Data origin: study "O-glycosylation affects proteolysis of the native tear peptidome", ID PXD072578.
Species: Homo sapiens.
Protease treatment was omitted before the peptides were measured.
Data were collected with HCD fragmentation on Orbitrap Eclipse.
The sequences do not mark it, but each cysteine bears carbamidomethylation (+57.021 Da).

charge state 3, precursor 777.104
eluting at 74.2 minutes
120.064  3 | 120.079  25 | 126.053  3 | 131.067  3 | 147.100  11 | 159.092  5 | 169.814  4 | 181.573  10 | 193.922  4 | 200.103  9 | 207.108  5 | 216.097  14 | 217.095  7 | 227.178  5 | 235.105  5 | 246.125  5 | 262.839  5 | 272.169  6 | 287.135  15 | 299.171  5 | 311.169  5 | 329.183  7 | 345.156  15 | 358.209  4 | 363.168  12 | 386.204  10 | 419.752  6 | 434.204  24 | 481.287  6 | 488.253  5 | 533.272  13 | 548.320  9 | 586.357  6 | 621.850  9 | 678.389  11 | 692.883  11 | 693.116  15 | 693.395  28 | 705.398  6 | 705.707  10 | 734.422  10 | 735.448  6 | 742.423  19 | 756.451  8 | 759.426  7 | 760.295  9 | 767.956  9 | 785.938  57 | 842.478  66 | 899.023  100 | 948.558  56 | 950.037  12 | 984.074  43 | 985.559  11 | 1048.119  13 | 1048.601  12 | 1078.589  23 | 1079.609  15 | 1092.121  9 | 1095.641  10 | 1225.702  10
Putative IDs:
1) FSQAVILSQLFPLESIRQPR - 99%
PTMs: none
Elemental formula: C107H173N29O29
Backbone bonds with an ion: 12 of 19
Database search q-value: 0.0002
Source protein: Opiorphin prepropeptide (OPRPN, Q99935)
Location: 78-97
Measured neutral mass: 2328.290 Da
Order not fixed by the main ion series: F1-S2, P12-E14, S15-Q18, P19-R20
Labelled peaks: y15^2 at 899.023; y14^2 at 842.478; y13^2 at 785.938; y16^2 at 948.558; y17^2 at 984.074; immonium F at 120.079; b4 at 434.204; y9-NH3 at 1078.589; y12^2 at 742.423; b3-H2O at 345.156; int(SQA) at 287.135; int(SQ) at 216.097; y18^2 at 1048.119; b5 at 533.272; b3 at 363.168; y11^2 at 678.389; int(SQAV) at 386.204; y9 at 1095.641; y10^2 at 621.850; y9^2 at 548.320; int(QA) at 200.103; y6 at 756.451; b2-H2O at 217.095; int(LSQ) at 329.183; b7 at 759.426; y2 at 272.169; int(LSQ-H2O) at 311.169; int(IL) at 227.178; b2 at 235.105; int(QAV) at 299.171